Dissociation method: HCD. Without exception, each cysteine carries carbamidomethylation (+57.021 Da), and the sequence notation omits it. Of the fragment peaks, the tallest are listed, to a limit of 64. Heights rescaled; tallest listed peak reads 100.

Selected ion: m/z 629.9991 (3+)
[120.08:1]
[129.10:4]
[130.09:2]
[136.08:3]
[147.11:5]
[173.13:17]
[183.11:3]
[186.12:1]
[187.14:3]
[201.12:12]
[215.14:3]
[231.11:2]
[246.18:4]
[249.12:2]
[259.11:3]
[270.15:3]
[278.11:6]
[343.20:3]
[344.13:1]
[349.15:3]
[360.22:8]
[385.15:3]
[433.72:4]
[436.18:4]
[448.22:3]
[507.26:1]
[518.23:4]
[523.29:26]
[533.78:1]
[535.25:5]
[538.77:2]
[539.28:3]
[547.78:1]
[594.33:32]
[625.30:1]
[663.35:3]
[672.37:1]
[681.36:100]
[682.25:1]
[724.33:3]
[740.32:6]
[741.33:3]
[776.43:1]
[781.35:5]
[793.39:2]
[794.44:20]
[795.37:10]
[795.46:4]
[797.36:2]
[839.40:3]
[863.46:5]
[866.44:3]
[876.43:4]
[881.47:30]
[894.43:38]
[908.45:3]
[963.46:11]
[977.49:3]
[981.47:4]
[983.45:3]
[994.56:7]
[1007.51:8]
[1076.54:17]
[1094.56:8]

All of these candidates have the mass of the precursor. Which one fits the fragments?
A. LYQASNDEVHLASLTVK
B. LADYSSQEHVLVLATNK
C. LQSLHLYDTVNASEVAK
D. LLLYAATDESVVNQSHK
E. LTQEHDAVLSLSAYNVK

E - LTQEHDAVLSLSAYNVK.

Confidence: 0.99
Assignments:
129.10: y1-18
130.09: y1-17
136.08: Y immonium
147.11: y1
173.13: LS-28 internal
183.11: LS-18 internal
187.14: a2
201.12: LS internal
215.14: b2
246.18: y2
278.11: YN internal
343.20: b3
349.15: AYN internal
360.22: y3
436.18: SAYN internal
448.22: AYNV internal
523.29: y4
538.77: b10-18^2
539.28: b10-18^2 13C
547.78: b10^2
594.33: y5
663.35: y6-18
681.36: y6
724.33: b6
776.43: y7-18
794.44: y7
795.37: b7
863.46: y8-18
866.44: a8
876.43: b8-18
881.47: y8
894.43: b8
994.56: y9
1007.51: b9
1076.54: b10-18
1094.56: b10